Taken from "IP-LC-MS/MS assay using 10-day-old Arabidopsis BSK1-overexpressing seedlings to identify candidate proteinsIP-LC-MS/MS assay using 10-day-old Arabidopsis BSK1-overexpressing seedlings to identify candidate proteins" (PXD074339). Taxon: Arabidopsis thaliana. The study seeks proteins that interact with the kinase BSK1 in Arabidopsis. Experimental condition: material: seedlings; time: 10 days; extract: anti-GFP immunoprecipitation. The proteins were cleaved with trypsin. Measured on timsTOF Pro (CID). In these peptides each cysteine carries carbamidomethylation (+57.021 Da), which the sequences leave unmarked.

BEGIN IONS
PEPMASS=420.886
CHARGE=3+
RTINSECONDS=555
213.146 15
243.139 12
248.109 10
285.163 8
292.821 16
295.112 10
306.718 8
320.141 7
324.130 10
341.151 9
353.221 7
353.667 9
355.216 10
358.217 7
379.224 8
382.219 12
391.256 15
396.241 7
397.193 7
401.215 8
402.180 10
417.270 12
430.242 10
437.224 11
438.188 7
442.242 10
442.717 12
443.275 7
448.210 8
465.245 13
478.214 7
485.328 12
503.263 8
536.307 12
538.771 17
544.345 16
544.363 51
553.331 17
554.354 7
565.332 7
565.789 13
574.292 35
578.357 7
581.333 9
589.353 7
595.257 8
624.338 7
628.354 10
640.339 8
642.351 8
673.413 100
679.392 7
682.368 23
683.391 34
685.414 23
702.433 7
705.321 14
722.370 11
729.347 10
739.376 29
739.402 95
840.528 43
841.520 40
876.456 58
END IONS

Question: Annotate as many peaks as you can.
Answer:
- y8-H2O^2, 465.245
- y4-NH3, 536.307
- y9^2, 538.771
- y4, 553.331
- y10^2, 574.292
- y5, 682.368
- y6-NH3, 722.370
- y6, 739.376
- y7, 876.456

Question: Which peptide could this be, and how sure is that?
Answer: LAEAHGEHLQR
Match confidence: secure, 99%
Alternative assignments: none

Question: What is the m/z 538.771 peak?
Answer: It is y9^2 at m/z 538.771: the last 9 residues (EAHGEHLQR), charge 2+.

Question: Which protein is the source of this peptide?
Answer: RPA-interacting protein A (At4g12760, F4JRF6), residues 215 to 225 (not unique: other genes encoding it, 3).